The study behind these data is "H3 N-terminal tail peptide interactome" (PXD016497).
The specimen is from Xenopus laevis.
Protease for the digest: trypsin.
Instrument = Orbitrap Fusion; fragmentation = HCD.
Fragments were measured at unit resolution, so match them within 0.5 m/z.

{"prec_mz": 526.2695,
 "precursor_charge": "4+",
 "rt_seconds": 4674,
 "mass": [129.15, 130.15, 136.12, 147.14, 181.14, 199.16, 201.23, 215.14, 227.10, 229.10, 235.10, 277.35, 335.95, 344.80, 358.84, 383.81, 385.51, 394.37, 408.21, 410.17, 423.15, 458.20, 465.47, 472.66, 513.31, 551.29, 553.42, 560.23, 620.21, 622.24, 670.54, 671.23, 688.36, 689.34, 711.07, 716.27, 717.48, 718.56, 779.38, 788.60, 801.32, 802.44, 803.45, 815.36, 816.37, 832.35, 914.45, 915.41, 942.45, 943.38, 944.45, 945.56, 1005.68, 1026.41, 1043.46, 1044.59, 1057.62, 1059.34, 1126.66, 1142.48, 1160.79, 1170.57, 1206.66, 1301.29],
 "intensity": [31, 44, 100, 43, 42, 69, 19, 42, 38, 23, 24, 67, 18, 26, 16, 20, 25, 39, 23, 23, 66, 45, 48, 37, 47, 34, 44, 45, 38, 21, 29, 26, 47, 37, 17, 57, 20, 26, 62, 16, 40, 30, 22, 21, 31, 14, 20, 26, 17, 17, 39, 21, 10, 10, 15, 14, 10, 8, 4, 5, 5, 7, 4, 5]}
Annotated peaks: y1 147.14; y3 423.15; y4 560.23; y5 688.36; y5++ 344.80; y6 801.32; y7 914.45; y8 1043.46; y9 1142.48; y11++ 711.07; y15+++ 620.21; b9 1059.34; b11 1301.29; y1-H2O 129.15; y5-NH3 671.23; y8-NH3 1026.41; b2-H2O 227.10; b5-H2O 551.29; b7-H2O 779.38; b8-H2O 942.45; b8-NH3 943.38; b10-H2O 1170.57; imm Y 136.12
Peptide call: EDPARIDYVELLQHFEK
How sure: confident
Monoisotopic mass: 2101.0480 Da | Explained intensity: 38% | Cleavages seen: 10 of 16 | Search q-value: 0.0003 | Measured neutral mass: 2101.049 Da